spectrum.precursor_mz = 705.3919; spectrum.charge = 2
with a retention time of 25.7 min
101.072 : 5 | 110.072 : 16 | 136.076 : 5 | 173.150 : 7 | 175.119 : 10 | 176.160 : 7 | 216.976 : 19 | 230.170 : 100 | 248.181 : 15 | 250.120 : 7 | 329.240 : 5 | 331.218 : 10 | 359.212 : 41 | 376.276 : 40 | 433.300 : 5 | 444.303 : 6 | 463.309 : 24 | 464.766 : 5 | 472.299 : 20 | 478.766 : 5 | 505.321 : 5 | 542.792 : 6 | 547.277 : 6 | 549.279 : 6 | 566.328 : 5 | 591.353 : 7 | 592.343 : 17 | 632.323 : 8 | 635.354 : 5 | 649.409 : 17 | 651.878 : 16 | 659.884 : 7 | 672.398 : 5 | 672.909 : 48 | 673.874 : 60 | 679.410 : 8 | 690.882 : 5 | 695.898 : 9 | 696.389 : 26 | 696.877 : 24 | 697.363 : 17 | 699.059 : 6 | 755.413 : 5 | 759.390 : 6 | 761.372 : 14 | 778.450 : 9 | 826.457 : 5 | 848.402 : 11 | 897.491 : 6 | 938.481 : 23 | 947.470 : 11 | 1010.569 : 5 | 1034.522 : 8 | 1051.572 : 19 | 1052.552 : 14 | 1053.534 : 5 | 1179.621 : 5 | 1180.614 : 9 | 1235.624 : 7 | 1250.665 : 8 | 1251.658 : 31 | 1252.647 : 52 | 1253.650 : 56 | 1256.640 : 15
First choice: (+229.16)-EIC(+57.02)ESVSK(+229.16), very high
PTMs: a TMT 6/10/11-plex tag on the N-terminus, carbamidomethylation on C3 and a TMT 6/10/11-plex tag on K8 | Elemental formula: C54[13C]8H106N12[15N]2O20S | Bonds covered: 7 of 7 | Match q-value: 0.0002 | Measured neutral mass: 1408.769 Da | Order taken from the database: none
Peak assignments:
376.276: y1
463.309: y2
649.409: y4
778.450: y5
938.481: y6
1051.572: y7
359.212: b1
472.299: b2
632.323: b3
761.372: b4
848.402: b5
947.470: b6
331.218: a1
444.303: a2
696.389: prec-18^2
696.877: prec-17^2
230.170: tag ion

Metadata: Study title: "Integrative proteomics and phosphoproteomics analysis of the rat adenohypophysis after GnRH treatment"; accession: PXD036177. Sample source (organism): Rattus norvegicus. Adenohypophysis lysed in 8 M urea, reduced, alkylated, trypsin digested, TMT labelled, high-pH reverse-phase fractionated, IMAC phosphopeptide enrichment; EASY-nLC 1200 nanoLC coupled to Q Exactive HF-X, DDA, MaxQuant. The sample: material: adenohypophysis; multiplexed conditions: negative control and GnRH (gonadorelin) treated. Digest: trypsin. The method of fragmentation was HCD.